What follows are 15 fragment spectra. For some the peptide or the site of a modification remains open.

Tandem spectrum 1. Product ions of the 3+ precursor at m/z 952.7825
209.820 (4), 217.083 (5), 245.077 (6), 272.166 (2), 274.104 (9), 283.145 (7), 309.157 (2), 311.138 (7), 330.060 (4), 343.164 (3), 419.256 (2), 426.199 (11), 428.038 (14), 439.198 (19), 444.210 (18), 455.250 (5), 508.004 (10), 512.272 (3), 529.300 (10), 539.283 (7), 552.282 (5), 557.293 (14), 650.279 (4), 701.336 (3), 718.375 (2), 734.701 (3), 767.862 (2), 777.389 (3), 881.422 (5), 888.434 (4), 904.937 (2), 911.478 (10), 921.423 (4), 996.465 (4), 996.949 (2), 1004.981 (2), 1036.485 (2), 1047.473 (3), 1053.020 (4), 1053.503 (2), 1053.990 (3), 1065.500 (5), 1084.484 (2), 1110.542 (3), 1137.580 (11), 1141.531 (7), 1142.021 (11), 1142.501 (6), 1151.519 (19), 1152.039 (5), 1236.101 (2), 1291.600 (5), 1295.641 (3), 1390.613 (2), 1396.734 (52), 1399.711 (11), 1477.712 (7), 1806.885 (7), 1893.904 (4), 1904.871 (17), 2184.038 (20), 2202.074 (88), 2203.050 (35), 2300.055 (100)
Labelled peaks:
  701.336 y6
  911.478 y8 +PI
  1137.580 y10 +PE
  996.465 y17(2+)
  2300.055 y20 +PPN
  274.104 b3 +TGD
  444.210 b5 +LG
  557.293 b6 +I
  1893.904 y17-98
  1053.020 y19-98(2+)
  2202.074 y20-98
  1141.531 y20-18(2+)
  1142.021 y20-17(2+)
  426.199 b5-18
  539.283 b6-18
  1151.519 b21-17(2+)
  529.300 a6
  217.083 int(SE)
  245.077 int(ED)
  309.157 int(PPN)
  343.164 int(GDLG)
  650.279 int(PPNPED)
Peptide call: TGDLGIPPNPEDR(+6.02)SPS(+79.97)PEPIYNSEGK(+4.03)
ID confidence: toss-up, 50%
Also possible: TGDLGIPPNPEDR(+6.02)S(+79.97)PSPEPIYNSEGK(+4.03), long shot, 35%
Localization is not certain.
Organism: Homo sapiens

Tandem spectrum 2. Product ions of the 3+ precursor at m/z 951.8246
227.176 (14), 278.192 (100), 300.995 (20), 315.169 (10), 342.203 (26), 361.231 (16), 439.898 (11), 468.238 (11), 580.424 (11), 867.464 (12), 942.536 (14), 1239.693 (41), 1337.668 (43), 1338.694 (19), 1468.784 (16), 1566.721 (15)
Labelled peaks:
  278.192 y2 +PR(+6.02)
  1337.668 y11
  227.176 b2 +LL
  342.203 b3 +D
  361.231 y3-98
  942.536 y8-98
  1239.693 y11-98
  1468.784 y13-98
  315.169 int(LSN)
Peptide call: LLDFGSLSNLQVTQPTVGMNFK(+4.03)T(+79.97)PR(+6.02)
ID confidence: very likely, 90%
Also possible: -
Modifications: a SILAC label on K22, phosphorylation on T23 and a heavy SILAC label on R25
Molecular formula: C117[13C]6H196[2H]4N33O40PS
Calculated monoisotopic mass: 2852.4541 Da
Error: -0.7 ppm
Matched intensity: 74%
Organism: Homo sapiens

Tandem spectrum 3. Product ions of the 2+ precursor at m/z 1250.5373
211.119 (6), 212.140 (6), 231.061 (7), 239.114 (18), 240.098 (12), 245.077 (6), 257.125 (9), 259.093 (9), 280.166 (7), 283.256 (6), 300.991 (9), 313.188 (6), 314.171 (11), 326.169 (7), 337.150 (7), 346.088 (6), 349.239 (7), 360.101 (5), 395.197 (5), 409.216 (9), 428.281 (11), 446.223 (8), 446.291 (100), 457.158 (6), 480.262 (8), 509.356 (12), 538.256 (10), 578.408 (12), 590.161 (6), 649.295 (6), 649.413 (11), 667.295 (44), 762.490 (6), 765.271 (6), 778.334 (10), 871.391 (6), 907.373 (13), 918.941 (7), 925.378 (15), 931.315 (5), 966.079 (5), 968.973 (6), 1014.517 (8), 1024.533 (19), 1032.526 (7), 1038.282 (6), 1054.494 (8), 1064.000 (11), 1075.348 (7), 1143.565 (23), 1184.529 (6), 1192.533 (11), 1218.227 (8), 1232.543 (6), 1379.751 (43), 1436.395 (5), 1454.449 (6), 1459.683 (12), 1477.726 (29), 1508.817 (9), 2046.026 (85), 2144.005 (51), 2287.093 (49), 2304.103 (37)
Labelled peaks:
  283.256 y2 +K(+4.03)K(+4.03)
  509.356 y4 +PE
  1477.726 y13
  259.093 b2 +EE
  765.271 b6
  649.413 y6-98
  762.490 y7-98
  1379.751 y13-98
  2144.005 y19-98
  538.256 b5-98
  667.295 b6-98
  925.378 b8-98
Peptide call: EEPLS(+79.97)EEEPC(+57.02)TSTAIAS(+79.97)PEK(+4.03)K(+4.03)
ID confidence: very likely, 90%
Also possible: -
Modifications: phosphorylation on S5, carbamidomethylation on C10, phosphorylation on S17, a SILAC label on K20 and a SILAC label on K21
Molecular formula: C97H152[2H]8N24O46P2S
Calculated monoisotopic mass: 2499.0617 Da
Error: -0.6 ppm
Matched intensity: 26%
Organism: Homo sapiens

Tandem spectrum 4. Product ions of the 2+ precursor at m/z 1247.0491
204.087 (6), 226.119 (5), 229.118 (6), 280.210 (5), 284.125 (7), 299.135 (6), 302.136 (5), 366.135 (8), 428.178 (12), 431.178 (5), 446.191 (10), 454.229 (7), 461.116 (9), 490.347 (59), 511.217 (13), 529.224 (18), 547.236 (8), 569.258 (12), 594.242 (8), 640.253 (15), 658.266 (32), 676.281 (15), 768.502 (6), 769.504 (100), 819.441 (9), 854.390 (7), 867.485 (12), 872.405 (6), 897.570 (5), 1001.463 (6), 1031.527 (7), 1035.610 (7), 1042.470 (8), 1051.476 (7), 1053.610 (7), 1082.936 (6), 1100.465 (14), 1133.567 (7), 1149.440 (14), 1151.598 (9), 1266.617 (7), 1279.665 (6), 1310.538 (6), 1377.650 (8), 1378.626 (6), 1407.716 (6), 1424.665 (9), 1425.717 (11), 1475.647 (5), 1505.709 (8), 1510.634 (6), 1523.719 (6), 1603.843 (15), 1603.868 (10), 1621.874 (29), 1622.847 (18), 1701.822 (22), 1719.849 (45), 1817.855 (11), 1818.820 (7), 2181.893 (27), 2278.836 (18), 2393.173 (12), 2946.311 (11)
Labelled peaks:
  280.210 y2 +VR(+6.02)
  490.347 y4 +PL
  867.485 y7 +PS(+79.97)L
  446.191 b5
  547.236 b6 +T
  676.281 b7 +E
  872.405 b9 +PV
  769.504 y7-98
  897.570 y8-98
  1151.598 y10-98
  1266.617 y11-98
  1475.647 y12-17
  1523.719 y13-98
  1719.849 y15-98
  299.135 b4-18
  428.178 b5-18
  529.224 b6-18
  658.266 b7-18
  854.390 b9-18
  226.119 int(QP)
  229.118 int(VE)
  284.125 int(TAE-18)
  302.136 int(TAE)
  431.178 int(AETE)
  454.229 int(PVEQ)
  569.258 int(PVEQD)
Peptide call: SGTAETEPVEQDS(+79.97)SQPS(+79.97)LPLVR(+6.02)
ID confidence: toss-up, 60%
Also possible: SGTAETEPVEQDSS(+79.97)QPS(+79.97)LPLVR(+6.02), long shot, 30%
Localization is not certain.
Organism: Homo sapiens

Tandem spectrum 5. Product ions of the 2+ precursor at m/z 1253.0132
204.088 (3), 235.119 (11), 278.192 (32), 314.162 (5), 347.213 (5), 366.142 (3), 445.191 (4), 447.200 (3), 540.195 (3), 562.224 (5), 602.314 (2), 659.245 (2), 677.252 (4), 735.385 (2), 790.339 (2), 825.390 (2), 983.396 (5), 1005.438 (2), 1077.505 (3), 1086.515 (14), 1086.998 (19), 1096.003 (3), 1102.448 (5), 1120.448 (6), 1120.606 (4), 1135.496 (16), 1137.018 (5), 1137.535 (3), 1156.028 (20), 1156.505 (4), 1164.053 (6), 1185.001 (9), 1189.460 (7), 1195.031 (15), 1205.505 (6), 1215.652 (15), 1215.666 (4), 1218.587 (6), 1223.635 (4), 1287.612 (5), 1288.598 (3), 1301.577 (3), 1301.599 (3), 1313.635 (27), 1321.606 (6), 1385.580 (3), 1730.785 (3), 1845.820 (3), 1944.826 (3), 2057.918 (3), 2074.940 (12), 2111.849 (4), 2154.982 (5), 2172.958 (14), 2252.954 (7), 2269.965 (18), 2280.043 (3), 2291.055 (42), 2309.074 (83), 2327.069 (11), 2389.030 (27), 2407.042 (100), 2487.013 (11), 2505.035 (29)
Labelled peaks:
  278.192 y2 +PR(+6.02)
  445.191 y3 +S(+79.97)
  735.385 y6 +ASK(+4.03)
  1218.587 y10
  1385.580 y11 +S(+79.97)
  235.119 b2 +HP
  447.200 b4 +PD
  562.224 b5 +D
  677.252 b6 +D
  790.339 b7 +L
  1005.438 b9 +SQ
  1120.448 b10 +D
  347.213 y3-98
  1120.606 y10-98
  1287.612 y11-98
  1730.785 y15-98
  1845.820 y16-98
  2172.958 y19-98
  2269.965 y20-98
  1135.496 y20-98(2+)
  314.162 b3-18
  659.245 b6-18
  1102.448 b10-18
  1189.460 b11-98
  2505.035 precursor
  540.195 int(PPDDD)
Peptide call: HPPDDDLSQDS(+79.97)PEQEASK(+4.03)S(+79.97)PR(+6.02)
ID confidence: near certain, 99%
Also possible: -
Modifications: phosphorylation on S11, a SILAC label on K18, phosphorylation on S19 and a heavy SILAC label on R21
Molecular formula: C89[13C]6H145[2H]4N29O46P2
Calculated monoisotopic mass: 2504.0139 Da
Error: -0.8 ppm
Matched intensity: 29%
Organism: Homo sapiens

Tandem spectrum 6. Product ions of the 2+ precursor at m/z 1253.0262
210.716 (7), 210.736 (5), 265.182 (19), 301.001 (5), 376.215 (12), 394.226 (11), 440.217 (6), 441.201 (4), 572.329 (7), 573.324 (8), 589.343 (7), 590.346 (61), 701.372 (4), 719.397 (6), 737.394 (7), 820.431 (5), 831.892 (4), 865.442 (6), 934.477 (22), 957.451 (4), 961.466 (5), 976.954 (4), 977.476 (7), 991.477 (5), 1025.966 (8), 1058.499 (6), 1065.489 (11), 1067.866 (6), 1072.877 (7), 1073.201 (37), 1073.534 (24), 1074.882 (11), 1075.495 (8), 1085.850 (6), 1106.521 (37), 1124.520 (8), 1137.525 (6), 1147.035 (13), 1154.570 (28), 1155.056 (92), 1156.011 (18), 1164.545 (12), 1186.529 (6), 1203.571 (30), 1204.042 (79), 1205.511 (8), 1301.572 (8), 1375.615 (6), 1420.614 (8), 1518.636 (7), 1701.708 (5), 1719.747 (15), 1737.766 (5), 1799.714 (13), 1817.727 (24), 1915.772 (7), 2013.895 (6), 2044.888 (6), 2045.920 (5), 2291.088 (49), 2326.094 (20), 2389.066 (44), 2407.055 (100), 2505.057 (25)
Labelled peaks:
  265.182 y2 +NK(+4.03)
  394.226 y3 +E
  590.346 y5 +PV
  719.397 y6 +E
  820.431 y7 +T
  1301.572 y11
  737.394 b7
  865.442 b8 +Q
  1518.636 b14
  376.215 y3-18
  572.329 y5-18
  573.324 y5-17
  701.372 y6-18
  1203.571 y11-98
  1375.615 y13-98
  934.477 b9-98
  991.477 b10-98
  1106.521 b11-98
  1420.614 b14-98
  1817.727 b17-98
  2013.895 b19-98
  1204.042 precursor-98(2+)
  2505.057 precursor
  440.217 int(PVEN)
Peptide call: STVTGER(+6.02)QS(+79.97)GDGQES(+79.97)TEPVENK(+4.03)
ID confidence: toss-up, 50%
Also possible: S(+79.97)TVTGER(+6.02)QSGDGQES(+79.97)TEPVENK(+4.03), long shot, 25%; STVTGER(+6.02)QS(+79.97)GDGQEST(+79.97)EPVENK(+4.03), long shot, 10%
Localization is not certain.
Organism: Homo sapiens

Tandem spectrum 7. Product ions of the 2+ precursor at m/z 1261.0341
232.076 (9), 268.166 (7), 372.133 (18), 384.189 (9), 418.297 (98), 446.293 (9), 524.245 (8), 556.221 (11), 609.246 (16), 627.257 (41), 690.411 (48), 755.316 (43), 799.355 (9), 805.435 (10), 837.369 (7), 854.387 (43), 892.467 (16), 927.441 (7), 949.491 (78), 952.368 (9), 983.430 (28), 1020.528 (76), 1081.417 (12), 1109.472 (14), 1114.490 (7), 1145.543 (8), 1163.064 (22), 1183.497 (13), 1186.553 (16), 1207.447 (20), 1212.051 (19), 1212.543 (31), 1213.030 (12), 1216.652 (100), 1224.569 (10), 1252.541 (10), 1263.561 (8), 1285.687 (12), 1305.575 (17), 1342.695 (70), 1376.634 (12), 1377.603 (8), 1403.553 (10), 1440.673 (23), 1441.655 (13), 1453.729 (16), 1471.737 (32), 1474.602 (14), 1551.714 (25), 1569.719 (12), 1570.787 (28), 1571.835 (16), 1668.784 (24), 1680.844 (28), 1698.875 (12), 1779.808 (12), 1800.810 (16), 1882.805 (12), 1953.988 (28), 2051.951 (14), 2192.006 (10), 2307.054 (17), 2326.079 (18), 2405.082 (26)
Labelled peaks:
  418.297 y4
  690.411 y7 +GSQ
  805.435 y8 +D
  892.467 y9 +S
  949.491 y10 +G
  1020.528 y11 +A
  1216.652 y13 +PV
  1440.673 y15 +GS(+79.97)
  1569.719 y16 +E
  1668.784 y17 +V
  2051.951 y21
  232.076 b2 +AC(+57.02)
  952.368 b9
  1081.417 b10 +E
  1285.687 y14-98
  1342.695 y15-98
  1471.737 y16-98
  1551.714 y16-18
  1570.787 y17-98
  1698.875 y18-98
  1779.808 y18-17
  1953.988 y21-98
  2192.006 y23-98
  372.133 b4-98
  556.221 b6-98
  627.257 b7-98
  755.316 b8-98
  854.387 b9-98
  983.430 b10-98
  1207.447 b12-98
  1403.553 b14-98
  1474.602 b15-98
  1212.051 precursor-98(2+)
  1252.541 precursor-17(2+)
  268.166 int(PVA)
  384.189 int(PSAQ)
  1212.543 precursor-98(2+) isotope
Peptide call: AC(+57.02)AS(+79.97)PSAQVEGS(+79.97)PVAGSDGSQPAVK(+4.03)
ID confidence: near certain, 99%
Also possible: -
Modifications: carbamidomethylation on C2, phosphorylation on S4, phosphorylation on S12 and a SILAC label on K25
Molecular formula: C96H155[2H]4N29O44P2S
Calculated monoisotopic mass: 2520.0543 Da
Error: -0.2 ppm
Matched intensity: 74%
Organism: Homo sapiens

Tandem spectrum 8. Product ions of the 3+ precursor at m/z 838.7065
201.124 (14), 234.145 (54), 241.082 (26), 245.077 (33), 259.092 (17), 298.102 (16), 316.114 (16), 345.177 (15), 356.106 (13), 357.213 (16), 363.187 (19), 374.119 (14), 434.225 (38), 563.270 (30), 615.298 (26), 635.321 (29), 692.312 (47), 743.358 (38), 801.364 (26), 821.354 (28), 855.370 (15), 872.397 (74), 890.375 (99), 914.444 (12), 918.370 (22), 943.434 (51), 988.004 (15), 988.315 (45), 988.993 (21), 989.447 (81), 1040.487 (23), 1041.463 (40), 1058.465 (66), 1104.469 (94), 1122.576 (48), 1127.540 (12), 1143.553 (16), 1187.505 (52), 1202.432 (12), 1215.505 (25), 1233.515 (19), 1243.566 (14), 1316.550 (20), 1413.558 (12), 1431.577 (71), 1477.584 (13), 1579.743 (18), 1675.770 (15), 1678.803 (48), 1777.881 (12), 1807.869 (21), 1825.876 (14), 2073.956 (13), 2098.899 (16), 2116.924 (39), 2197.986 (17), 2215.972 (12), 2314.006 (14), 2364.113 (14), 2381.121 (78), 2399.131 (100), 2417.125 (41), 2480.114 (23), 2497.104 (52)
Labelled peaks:
  635.321 y5
  1122.576 y9
  1579.743 y13
  2314.006 y19
  201.124 b2 +VT
  914.444 y15-18(2+)
  2116.924 y18-98
Peptide call: VTVS(+79.97)SDHEEVDNPEEK(+4.03)PEEEK(+4.03)
ID confidence: long shot, 20%
Also possible: VTVSS(+79.97)DHEEVDNPEEK(+4.03)PEEEK(+4.03), long shot, 10%
Localization is not certain.

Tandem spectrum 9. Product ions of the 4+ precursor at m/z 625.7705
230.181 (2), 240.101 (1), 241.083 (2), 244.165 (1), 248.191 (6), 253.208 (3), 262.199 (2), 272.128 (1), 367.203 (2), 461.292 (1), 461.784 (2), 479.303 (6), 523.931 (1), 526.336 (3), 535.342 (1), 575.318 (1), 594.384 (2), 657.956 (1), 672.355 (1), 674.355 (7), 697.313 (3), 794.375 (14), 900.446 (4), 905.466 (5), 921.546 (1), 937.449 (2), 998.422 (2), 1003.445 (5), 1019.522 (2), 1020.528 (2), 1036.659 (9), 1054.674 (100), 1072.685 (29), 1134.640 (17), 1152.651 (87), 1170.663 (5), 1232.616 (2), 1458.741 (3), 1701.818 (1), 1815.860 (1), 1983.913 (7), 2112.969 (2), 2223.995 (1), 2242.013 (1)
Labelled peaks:
  367.203 y3 +GER(+6.02)
  697.313 y7
  794.375 y8 +P
  657.956 y18(3+)
  272.128 b3 +AAE
  672.355 y13-98(2+)
  1458.741 y14-98
  1701.818 y16-98
  937.449 y18-98(2+)
Peptide call: AAEEQGDDQDSEK(+4.03)S(+79.97)K(+4.03)PAGSDGER(+6.02)
ID confidence: toss-up, 45%
Also possible: AAEEQGDDQDS(+79.97)EK(+4.03)SK(+4.03)PAGSDGER(+6.02), toss-up, 45%
Localization is not certain.
Organism: Homo sapiens

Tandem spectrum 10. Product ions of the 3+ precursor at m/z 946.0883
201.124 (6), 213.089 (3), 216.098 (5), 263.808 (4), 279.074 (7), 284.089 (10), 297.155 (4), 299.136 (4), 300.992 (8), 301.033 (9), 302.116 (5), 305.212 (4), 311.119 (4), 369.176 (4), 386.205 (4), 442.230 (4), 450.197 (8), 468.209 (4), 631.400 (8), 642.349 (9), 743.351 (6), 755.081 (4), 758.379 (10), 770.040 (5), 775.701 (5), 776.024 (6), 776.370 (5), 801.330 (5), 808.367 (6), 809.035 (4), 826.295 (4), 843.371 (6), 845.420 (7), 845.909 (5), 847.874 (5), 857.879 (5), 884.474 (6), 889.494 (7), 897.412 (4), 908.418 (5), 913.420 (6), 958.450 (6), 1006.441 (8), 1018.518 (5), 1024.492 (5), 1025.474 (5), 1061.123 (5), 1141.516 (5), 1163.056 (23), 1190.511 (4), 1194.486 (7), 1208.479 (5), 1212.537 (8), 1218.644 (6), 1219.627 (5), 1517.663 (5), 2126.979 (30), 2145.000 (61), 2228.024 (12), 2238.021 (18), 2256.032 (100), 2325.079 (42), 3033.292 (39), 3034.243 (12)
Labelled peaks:
  631.400 y5
  889.494 y7 +EE
  1218.644 y10 +SLE
  845.420 y14(2+)
  2145.000 y18
  958.450 y16-17(2+)
  2126.979 y18-18
  2228.024 y19-98
  2325.079 y20-98
  1163.056 y20-98(2+)
  284.089 b3-17
Peptide call: GQDLPT(+79.97)PDQDNGYHSLEEEHSLLR(+6.02)
ID confidence: very likely, 90%
Also possible: -
Modifications: phosphorylation on T6 and a heavy SILAC label on R24
Molecular formula: C110[13C]6H177N34O47P
Calculated monoisotopic mass: 2835.2444 Da
Error: -0.5 ppm
Matched intensity: 33%
Organism: Homo sapiens

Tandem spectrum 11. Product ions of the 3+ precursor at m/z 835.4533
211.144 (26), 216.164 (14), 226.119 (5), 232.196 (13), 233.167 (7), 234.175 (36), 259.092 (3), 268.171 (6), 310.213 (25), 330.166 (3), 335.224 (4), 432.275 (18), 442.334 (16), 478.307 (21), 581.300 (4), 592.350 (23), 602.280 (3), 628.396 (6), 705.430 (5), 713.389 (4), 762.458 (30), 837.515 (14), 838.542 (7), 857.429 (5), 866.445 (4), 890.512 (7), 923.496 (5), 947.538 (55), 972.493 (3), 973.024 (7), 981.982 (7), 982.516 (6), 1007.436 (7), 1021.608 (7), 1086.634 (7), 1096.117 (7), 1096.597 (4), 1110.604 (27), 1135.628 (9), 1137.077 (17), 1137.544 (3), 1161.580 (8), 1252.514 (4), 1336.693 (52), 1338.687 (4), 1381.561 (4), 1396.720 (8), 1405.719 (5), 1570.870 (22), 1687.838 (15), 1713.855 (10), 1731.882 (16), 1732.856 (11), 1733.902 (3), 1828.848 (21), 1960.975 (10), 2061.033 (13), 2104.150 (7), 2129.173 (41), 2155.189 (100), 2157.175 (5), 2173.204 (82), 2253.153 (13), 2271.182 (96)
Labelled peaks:
  268.171 y2 +SR(+6.02)
  478.307 y4 +PI
  592.350 y5 +N
  705.430 y6 +I
  762.458 y7 +G
  890.512 y8 +Q
  947.538 y9 +G
  1110.604 y10 +Y
  1336.693 y12 +PE
  2061.033 y18
  2271.182 y20 +PI
  234.175 b2 +TK(+4.03)
  1405.719 y13-98
  1731.882 y16-98
  866.445 y16-98(2+)
  972.493 y17-18(2+)
  2173.204 y20-98
  2253.153 y20-18
  216.164 b2-18
  211.144 int(PI)
  226.119 int(PQ)
  232.196 int(VK(+4.03))
  310.213 int(PIV)
  442.334 int(K(+4.03)PIV)
Peptide call: TK(+4.03)PIVK(+4.03)PQTS(+79.97)PEYGQGINPISR(+6.02)
ID confidence: very likely, 95%
Also possible: -
Modifications: a SILAC label on K2, a SILAC label on K6, phosphorylation on S10 and a heavy SILAC label on R22
Molecular formula: C101[13C]6H169[2H]8N30O36P
Calculated monoisotopic mass: 2503.3383 Da
Error: -0.1 ppm
Matched intensity: 57%
Organism: Homo sapiens

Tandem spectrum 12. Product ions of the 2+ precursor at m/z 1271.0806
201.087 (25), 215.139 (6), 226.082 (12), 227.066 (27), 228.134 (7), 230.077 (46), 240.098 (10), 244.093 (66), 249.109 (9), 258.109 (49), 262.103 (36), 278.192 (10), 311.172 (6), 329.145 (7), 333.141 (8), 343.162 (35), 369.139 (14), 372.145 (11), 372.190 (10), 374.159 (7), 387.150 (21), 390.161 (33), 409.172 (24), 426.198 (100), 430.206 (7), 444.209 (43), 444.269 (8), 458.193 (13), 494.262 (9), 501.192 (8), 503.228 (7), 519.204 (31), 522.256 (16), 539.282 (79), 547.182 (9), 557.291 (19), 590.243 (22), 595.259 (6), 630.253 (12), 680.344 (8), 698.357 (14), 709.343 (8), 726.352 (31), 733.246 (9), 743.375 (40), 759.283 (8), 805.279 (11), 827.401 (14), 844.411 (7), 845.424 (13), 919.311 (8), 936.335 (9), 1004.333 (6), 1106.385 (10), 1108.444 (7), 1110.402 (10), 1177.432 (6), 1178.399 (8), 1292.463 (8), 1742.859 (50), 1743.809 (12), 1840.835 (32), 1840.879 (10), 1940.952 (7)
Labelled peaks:
  278.192 y2 +PR(+6.02)
  1743.809 y15
  1840.835 y16 +P
  372.190 b4
  503.228 b5 +M
  444.269 y4-98
  726.352 y13-98(2+)
  1742.859 y16-98
  1940.952 y18-98
Peptide call: SGVQMPTPPPSGYNAWDTLPS(+79.97)PR(+6.02)
ID confidence: likely, 65%
Also possible: SGVQMPTPPPSGYNAWDT(+79.97)LPSPR(+6.02), long shot, 15%
Localization is not certain.

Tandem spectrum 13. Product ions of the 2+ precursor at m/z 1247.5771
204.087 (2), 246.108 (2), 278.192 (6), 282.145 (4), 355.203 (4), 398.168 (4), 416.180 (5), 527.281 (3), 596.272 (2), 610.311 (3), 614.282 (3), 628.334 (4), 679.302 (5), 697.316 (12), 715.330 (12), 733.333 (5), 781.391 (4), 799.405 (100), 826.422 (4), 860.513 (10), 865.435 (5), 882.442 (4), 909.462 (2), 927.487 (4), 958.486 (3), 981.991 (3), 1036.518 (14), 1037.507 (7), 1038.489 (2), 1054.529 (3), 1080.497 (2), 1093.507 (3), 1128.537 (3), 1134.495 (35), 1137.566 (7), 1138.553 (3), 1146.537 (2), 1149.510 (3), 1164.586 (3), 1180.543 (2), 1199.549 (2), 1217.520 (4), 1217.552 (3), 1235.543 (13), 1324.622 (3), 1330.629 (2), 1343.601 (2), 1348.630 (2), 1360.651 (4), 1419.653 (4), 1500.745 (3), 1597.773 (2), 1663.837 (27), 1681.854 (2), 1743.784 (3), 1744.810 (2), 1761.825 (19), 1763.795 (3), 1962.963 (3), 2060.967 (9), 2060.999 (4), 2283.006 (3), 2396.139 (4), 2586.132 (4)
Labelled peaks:
  355.203 y3 +SSR(+6.02)
  799.405 y7
  1134.495 y10 +PGT(+79.97)
  1235.543 y11 +T
  1348.630 y12 +I
  1419.653 y13 +A
  1761.825 y17
  2060.967 y20 +PTT
  246.108 b3 +SGT
  733.333 b8
  1146.537 b13
  1360.651 b15 +IT
  781.391 y7-18
  882.442 y8-98
  1036.518 y10-98
  1137.566 y11-98
  1217.520 y11-18
  1330.629 y12-18
  1663.837 y17-98
  1743.784 y17-18
  1744.810 y17-17
  1962.963 y20-98
  981.991 y20-98(2+)
  416.180 b5-18
  614.282 b7-18
  715.330 b8-18
  1128.537 b13-18
  1597.773 b18-98
  282.145 int(PPS)
  527.281 int(PGSTAI)
Peptide call: SGTSTPTTPGSTAITPGT(+79.97)PPSYSSR(+6.02)
ID confidence: very likely, 90%
Also possible: -
Modifications: phosphorylation on T18 and a heavy SILAC label on R25
Molecular formula: C95[13C]6H163N28O43P
Calculated monoisotopic mass: 2493.1368 Da
Error: +1.2 ppm
Matched intensity: 71%
Organism: Homo sapiens

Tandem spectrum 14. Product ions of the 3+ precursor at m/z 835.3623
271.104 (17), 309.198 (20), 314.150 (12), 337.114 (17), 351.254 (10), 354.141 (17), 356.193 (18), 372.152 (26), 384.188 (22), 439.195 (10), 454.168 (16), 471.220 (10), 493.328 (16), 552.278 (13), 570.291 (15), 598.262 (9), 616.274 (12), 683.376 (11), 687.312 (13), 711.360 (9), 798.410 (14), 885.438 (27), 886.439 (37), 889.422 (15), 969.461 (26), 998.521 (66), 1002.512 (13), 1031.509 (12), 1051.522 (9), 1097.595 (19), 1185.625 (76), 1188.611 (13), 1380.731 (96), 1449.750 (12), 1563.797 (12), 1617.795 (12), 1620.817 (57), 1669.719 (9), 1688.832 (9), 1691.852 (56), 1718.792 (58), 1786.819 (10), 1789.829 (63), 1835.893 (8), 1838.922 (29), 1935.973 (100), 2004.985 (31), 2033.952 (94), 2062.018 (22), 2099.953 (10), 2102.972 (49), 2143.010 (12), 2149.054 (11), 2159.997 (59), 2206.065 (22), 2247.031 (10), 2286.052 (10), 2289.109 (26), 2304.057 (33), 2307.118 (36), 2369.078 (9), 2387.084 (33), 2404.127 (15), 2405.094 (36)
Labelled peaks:
  351.254 y3 +SLK(+4.03)
  493.328 y5 +AA
  1051.522 y10
  969.461 y18(2+)
  372.152 b5-98
  616.274 b7-98
  687.312 b8-98
Peptide call: TGSGS(+79.97)PFAGNS(+79.97)PAR(+6.02)EGEQDAASLK(+4.03)
ID confidence: toss-up, 55%
Also possible: TGS(+79.97)GSPFAGNS(+79.97)PAR(+6.02)EGEQDAASLK(+4.03), long shot, 20%; T(+79.97)GSGSPFAGNS(+79.97)PAR(+6.02)EGEQDAASLK(+4.03), long shot, 15%
Localization is not certain.
Organism: Homo sapiens

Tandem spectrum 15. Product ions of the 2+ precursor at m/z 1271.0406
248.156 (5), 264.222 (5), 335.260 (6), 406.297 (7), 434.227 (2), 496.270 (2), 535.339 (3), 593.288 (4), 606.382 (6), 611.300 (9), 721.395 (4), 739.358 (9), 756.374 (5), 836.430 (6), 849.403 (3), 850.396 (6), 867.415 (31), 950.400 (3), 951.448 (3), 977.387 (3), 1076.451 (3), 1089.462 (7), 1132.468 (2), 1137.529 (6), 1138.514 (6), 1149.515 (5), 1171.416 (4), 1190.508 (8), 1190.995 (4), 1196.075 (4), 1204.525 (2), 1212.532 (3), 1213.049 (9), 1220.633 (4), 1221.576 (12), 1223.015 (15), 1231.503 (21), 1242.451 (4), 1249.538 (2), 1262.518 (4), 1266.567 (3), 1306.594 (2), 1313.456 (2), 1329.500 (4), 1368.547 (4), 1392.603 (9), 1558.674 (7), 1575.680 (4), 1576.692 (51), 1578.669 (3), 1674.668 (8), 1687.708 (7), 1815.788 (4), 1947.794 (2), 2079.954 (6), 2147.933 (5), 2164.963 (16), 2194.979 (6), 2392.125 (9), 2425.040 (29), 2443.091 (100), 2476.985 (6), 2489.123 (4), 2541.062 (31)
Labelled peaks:
  264.222 y2 +LK(+4.03)
  335.260 y3 +A
  406.297 y4 +A
  535.339 y5 +E
  606.382 y6 +A
  721.395 y7 +D
  836.430 y8 +D
  951.448 y9 +D
  1137.529 y11 +GE
  1266.567 y12 +E
  1674.668 y16
  1089.462 y20(2+)
  496.270 b4
  611.300 b5 +D
  739.358 b6 +Q
  867.415 b7 +Q
  1249.538 y12-17
  1392.603 y14-98
  1576.692 y16-98
  2079.954 y20-98
  2194.979 y21-98
  593.288 b5-18
  849.403 b7-18
  850.396 b7-17
  1306.594 b12-98
  1262.518 precursor-17(2+)
  2541.062 precursor
Peptide call: FTDK(+4.03)DQQPSGS(+79.97)EGEDDDAEAALK(+4.03)
ID confidence: likely, 65%
Also possible: FTDK(+4.03)DQQPS(+79.97)GSEGEDDDAEAALK(+4.03), long shot, 35%
Localization is not certain.
Organism: Homo sapiens

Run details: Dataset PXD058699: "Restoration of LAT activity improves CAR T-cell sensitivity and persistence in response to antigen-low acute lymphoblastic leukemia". Sample: Homo sapiens. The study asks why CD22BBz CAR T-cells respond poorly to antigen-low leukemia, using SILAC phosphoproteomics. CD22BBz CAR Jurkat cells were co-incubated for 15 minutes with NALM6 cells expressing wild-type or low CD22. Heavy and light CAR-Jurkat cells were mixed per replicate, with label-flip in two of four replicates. Proteins were subjected to digestion with trypsin. MS/MS acquired on Q Exactive HF-X. Where isotope peaks gave a fragment's charge, it was converted to its singly charged m/z.